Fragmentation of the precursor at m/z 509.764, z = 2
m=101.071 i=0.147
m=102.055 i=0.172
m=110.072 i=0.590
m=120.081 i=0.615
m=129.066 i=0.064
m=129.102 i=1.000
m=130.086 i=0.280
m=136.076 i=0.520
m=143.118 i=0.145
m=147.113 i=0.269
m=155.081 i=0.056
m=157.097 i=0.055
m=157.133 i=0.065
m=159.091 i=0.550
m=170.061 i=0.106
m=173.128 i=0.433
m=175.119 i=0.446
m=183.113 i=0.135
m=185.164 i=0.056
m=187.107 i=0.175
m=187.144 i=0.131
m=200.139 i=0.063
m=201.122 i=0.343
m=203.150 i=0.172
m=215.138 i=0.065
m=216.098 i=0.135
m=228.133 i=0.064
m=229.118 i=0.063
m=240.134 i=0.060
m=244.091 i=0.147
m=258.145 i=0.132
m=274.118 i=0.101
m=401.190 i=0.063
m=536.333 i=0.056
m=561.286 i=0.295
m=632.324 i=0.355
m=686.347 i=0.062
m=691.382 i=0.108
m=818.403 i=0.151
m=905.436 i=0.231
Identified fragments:
y(1): 147.11
y(5): 561.29
y(6): 632.32
y(7): 818.40
y(8): 905.44
b(2): 201.12
y(1)-H2O: 129.10
y(1)-NH3: 130.09
y(2)-H2O: 258.15
y(7)-NH3++: 401.19
b(2)-H2O: 183.11
a(2): 173.13
int. AGD: 244.09
E immonium: 102.06
W immonium: 159.09
Peptide: ISWAGDLEK (confidence 99%)
Neutral mass: 1017.513 Da; Order not shown by the fragments: G5-E8

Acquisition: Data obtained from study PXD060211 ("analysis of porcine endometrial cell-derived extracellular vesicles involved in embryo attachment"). Sample source (organism): Sus scrofa domesticus. EVs isolated from serum-free conditioned medium of primary endometrial cells; proteins separated by 12.5% SDS-PAGE, in-gel trypsin digestion; nano-RP C18 LC (100 min gradient) on Q Exactive Plus, DDA; emPAI quantification. The sample: strain: primary endometrial cells; material: extracellular vesicles from cell culture medium; medium: DMEM without fetal bovine serum. The proteins underwent trypsin digestion.